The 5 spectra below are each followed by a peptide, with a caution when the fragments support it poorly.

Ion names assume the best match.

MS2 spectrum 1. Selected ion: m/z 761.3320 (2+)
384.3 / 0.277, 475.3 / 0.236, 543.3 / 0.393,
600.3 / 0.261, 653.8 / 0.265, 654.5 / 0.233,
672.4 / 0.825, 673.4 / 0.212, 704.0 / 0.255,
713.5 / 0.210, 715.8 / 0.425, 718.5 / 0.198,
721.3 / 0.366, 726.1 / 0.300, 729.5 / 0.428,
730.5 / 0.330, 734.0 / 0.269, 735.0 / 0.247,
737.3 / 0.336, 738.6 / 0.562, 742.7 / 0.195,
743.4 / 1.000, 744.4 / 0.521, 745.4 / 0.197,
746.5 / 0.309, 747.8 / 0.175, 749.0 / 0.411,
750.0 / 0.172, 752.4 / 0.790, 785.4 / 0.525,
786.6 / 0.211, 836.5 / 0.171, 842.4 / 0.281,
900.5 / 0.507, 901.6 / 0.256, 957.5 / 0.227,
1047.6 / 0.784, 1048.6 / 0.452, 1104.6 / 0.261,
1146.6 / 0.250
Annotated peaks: y6-H2O++ = 384.3, b4+ = 475.3, y4+ = 543.3, y10++ = 653.8, y5+ = 672.4, y5+ isotope = 673.4, b6+ = 737.3, prec-H2O++ = 752.4, y6+ = 785.4, y6+ isotope = 786.6, y7+ = 900.5, y7+ isotope = 901.6, y8+ = 1047.6, y8+ isotope = 1048.6, y9+ = 1146.6
What it could be:
#1 [+57.0215]-ASC[+57.0215]VFDIEAC[+57.0215]HR (0.30)

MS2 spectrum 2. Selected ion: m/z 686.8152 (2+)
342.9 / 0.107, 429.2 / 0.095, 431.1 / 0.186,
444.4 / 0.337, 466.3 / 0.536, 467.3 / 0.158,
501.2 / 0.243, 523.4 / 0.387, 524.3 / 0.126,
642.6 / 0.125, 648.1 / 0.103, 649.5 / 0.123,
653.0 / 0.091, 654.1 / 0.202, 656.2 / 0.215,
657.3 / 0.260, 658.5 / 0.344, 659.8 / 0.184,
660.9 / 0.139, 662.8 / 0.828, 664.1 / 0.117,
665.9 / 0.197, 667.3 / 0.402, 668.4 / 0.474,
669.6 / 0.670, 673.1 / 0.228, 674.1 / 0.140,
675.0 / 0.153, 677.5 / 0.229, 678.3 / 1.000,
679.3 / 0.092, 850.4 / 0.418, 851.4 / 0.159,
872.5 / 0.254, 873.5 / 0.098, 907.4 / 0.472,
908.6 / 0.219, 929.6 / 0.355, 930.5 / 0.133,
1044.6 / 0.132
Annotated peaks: no assignments
What it could be: no peptide assigned

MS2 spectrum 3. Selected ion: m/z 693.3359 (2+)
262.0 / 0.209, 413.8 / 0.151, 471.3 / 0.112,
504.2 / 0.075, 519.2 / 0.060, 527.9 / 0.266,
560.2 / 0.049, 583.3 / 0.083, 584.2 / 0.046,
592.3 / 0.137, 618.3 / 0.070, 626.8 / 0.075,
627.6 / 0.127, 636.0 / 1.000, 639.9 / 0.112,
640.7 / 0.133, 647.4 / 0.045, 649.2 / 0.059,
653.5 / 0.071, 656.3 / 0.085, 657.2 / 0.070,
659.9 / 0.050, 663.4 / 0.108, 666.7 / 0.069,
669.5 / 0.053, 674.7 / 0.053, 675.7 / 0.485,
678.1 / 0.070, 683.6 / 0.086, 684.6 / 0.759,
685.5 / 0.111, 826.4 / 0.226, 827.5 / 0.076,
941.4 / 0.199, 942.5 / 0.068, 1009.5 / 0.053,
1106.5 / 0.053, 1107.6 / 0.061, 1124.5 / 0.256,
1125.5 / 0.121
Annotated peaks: y2+ = 262.0, y6++ = 413.8, y7++ = 471.3, y4+ = 504.2, y8++ = 527.9, b5+ = 560.2, y9-H2O++ = 583.3, y9++ = 592.3, y10-H2O++ = 626.8, y10++ = 636.0, prec-H2O++ = 684.6, y6+ = 826.4, y6+ isotope = 827.5, y7+ = 941.4, y7+ isotope = 942.5, b9-H2O+ = 1106.5, b9-NH3+ = 1107.6, b9+ = 1124.5, b9+ isotope = 1125.5
What it could be:
#1 DSELDKH[+57.0215]LESR (0.65)
#2 DSELDK[+57.0215]HLESR (0.10)
The fragments leave the site open.

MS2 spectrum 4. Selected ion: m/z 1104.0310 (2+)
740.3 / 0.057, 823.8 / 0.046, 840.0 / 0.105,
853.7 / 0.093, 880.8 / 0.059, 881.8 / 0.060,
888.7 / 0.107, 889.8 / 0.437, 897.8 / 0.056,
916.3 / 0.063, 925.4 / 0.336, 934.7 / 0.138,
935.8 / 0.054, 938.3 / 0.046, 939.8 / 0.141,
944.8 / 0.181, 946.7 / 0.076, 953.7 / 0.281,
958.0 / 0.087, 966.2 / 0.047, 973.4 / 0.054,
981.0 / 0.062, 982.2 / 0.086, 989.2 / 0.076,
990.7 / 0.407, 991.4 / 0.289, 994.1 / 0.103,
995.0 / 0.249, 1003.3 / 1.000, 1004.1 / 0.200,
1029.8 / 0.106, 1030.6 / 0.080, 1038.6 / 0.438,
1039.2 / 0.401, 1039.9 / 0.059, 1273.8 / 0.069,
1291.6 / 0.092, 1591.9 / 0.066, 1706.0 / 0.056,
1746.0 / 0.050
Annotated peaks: b16++ = 853.7, b8+ = 934.7, b8+ isotope = 935.8, b18++ = 953.7, b9-H2O+ = 973.4, y19++ = 990.7, b9+ = 991.4, b19++ = 1003.3, b20-H2O++ = 1029.8, b20++ or y20-H2O++ = 1038.6, b13+ = 1291.6, b16+ = 1706.0, y17+ = 1746.0
What it could be:
#1 LNPHKDNDGGAGDLE[+57.0215]DSLVAL (0.15)
#2 LNPHKDNDGGAGDLED[+57.0215]SLVAL (0.15)
The fragments leave the site open.

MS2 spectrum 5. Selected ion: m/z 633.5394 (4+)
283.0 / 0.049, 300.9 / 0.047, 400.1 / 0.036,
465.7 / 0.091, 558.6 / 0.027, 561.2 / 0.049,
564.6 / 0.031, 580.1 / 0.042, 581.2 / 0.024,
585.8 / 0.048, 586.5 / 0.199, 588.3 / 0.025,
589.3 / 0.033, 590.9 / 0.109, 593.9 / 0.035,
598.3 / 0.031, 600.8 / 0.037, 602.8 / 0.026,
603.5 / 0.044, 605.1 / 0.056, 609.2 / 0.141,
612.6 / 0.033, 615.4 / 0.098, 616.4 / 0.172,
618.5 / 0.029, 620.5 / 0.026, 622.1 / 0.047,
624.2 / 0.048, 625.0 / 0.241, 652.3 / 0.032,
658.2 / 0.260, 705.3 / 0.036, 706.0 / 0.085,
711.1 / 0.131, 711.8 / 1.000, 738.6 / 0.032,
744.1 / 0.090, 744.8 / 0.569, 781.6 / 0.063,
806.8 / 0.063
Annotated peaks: b4+ = 400.1, y11+++ = 465.7, y15+++ = 609.2, b16+++ = 625.0, y16+++ = 658.2, y17+++ = 711.8, y18+++ = 744.8
What it could be:
#1 N[+0.9840]GQVC[+57.0215]FSTQDHKPC[+57.0215]NPVEKER (0.70)

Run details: Origin (species): Mus musculus. Proteins were subjected to digestion with trypsin. Source instrument: LTQ Orbitrap. Fragment tolerance: 0.5 m/z.